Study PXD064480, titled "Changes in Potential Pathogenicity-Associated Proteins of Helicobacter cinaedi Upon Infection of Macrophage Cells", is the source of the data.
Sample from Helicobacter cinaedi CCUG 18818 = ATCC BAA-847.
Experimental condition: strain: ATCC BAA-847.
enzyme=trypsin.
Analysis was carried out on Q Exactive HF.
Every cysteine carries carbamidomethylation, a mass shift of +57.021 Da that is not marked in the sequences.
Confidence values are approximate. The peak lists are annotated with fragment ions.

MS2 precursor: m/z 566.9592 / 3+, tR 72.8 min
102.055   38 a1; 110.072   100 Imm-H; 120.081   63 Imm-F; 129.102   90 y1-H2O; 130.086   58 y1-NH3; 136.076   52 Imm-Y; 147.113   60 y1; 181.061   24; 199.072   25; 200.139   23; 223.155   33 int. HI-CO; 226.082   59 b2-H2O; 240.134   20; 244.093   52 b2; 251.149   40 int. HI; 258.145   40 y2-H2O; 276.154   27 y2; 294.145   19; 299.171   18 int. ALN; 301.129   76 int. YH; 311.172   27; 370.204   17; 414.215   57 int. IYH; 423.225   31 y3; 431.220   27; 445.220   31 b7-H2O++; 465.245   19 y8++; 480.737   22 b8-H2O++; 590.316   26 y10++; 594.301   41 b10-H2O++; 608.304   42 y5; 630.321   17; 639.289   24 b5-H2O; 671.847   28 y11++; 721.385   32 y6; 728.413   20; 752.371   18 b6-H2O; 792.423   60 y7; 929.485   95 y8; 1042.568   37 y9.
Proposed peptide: ENIYHIHALNAFEK 99%
Molecular formula: C78H115N21O22 | Theoretical neutral mass: 1697.8526 Da | Bond coverage: 11 of 13 | Species: Helicobacter cinaedi | Observed mass: 1697.856 Da | Order taken from the database: E1-N2, N10-A11